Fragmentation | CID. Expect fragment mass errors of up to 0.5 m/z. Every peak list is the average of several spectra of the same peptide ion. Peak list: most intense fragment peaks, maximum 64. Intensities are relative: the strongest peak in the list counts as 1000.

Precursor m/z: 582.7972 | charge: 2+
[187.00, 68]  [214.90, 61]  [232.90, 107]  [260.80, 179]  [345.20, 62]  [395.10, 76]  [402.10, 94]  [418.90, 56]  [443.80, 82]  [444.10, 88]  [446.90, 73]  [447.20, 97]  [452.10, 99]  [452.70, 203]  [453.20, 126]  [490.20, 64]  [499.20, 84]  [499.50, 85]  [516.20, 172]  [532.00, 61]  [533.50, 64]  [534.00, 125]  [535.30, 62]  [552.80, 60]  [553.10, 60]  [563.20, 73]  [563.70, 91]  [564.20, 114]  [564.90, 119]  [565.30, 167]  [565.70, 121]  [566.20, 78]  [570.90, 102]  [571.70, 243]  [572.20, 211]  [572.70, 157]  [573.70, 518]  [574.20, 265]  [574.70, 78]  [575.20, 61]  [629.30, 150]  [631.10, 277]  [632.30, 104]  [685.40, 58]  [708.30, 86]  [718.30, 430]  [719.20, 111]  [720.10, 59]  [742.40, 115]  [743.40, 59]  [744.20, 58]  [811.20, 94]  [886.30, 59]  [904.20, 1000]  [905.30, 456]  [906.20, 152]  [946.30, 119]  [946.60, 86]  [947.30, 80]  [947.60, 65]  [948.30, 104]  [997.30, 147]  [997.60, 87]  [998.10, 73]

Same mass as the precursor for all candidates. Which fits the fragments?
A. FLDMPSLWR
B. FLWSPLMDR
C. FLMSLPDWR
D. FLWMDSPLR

Choice B (FLWSPLMDR).

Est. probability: 95%
Peak assignments:
232.90 → a2
260.80 → b2
418.90 → a3
447.20 → b3
452.70 → y7^2
516.20 → b4-H2O or y4-H2O
534.00 → y4 or b4
573.70 → precursor-H2O^2
631.10 → y5 or b5
718.30 → y6
719.20 → y6+i
886.30 → y7-H2O
904.20 → y7
905.30 → y7+i